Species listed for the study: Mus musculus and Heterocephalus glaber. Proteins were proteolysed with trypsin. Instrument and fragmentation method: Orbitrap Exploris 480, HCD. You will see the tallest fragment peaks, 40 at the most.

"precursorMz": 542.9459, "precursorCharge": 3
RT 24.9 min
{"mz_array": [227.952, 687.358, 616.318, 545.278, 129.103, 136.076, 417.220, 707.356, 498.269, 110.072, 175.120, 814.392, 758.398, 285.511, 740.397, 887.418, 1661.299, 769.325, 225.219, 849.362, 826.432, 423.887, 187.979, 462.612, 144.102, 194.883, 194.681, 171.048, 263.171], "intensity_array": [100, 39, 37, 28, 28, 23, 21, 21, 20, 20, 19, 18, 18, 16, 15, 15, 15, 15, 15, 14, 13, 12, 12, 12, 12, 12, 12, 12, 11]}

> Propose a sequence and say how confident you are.
LQQQLEEAAAQNQR
Confidence in the match: firm, 99%

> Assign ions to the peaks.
{"y6": 687.358, "y5": 616.318, "y4": 545.278, "y3": 417.220, "b4": 498.269, "y1": 175.120, "y7": 758.398, "b6": 740.397, "y8": 887.418}

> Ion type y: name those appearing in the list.
y1, y3, y4, y5, y6, y7 and y8.